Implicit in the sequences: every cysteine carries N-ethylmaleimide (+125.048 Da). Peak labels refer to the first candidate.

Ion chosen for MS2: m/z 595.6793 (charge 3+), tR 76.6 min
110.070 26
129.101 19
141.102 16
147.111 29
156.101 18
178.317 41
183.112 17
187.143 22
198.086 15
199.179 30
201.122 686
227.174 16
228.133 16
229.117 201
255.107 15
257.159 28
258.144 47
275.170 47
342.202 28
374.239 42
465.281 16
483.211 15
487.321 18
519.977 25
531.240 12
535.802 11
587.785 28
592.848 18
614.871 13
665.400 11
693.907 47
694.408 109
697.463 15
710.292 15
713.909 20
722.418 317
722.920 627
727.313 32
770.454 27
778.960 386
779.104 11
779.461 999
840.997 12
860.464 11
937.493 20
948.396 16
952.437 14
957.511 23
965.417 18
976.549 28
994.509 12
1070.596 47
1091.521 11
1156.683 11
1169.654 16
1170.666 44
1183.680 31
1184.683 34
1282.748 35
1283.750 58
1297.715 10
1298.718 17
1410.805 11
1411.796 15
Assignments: 147.111: y1 +K, 275.170: y2 +Q, 374.239: y3 +V, 487.321: y4 +I, 697.463: y6 +PI, 614.871: y10(2+), 665.400: y11(2+) +T, 693.907: y12(2+) +G, 722.418: y13(2+) +G, 778.960: y14(2+) +L, 229.117: b2 +N(deam)I, 342.202: b3 +L, 1298.718: b12, 1411.796: b13 +I, 129.101: y1-H2O, 257.159: y2-H2O, 258.144: y2-NH3, 713.909: y13-NH3(2+), 770.454: y14-NH3(2+), 201.122: a2, 199.179: internal IL-CO, 227.174: internal IL, 228.133: internal VQ
Leading candidate: N(deam)ILGGTVFREPIIVQK
ID confidence: 98%
Formula: C82H137N21O23 | Theoretical neutral mass: 1784.0196 Da | Matched intensity: 45% | Bonds covered: 10 of 15 | Neutral mass: 1784.016 Da

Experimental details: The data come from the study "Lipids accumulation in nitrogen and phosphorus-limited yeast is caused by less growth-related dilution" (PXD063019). The study's record names Yarrowia lipolytica and Rhodotorula toruloides. Cleaved with trypsin. Fragmentation: HCD.